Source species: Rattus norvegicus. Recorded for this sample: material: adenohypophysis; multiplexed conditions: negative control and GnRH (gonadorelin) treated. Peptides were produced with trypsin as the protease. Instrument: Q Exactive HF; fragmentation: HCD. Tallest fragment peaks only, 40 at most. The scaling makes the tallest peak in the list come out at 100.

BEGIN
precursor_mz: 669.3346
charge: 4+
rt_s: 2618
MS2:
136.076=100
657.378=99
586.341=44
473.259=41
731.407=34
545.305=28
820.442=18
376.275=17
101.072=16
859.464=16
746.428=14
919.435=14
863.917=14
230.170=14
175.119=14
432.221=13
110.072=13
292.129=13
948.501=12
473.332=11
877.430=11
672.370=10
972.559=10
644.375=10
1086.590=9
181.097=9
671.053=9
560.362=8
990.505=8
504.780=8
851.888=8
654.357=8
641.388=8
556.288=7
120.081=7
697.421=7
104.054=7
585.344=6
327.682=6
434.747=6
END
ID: [TMT6plex]-NELAYQMEQDHNLQSVLQER
How sure: 0.99
Elemental formula: C110[13C]4H181N32[15N]O39S; Calculated monoisotopic mass: 2673.3020 Da; Error: +2.7 ppm; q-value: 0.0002; Protein match: ATP-dependent RNA helicase A (Dhx9, A0A8I6ABZ7); Residues: 369-388; Organism: Rattus norvegicus; Measured neutral mass: 2673.309 Da; Order taken from the database: N1-E2, M7-H11, Q18-E19
Fragment assignments: immonium Q (101.072) | immonium M (104.054) | immonium H (110.072) | immonium Y (136.076) | y_1 (175.119) | cleaved tag (230.170) | int. YQ (292.129) | y_3 (432.221) | b_2 (473.259) | y_4 (545.305) | b_3 (586.341) | y_5 (644.375) | b_4 (657.378) | y_6 (731.407) | b_5 (820.442) | b_12²⁺ (851.888) | y_7 (859.464) | y_14²⁺ (863.917) | y_15-NH3²⁺ (919.435) | b_6 (948.501) | y_9 (1086.590)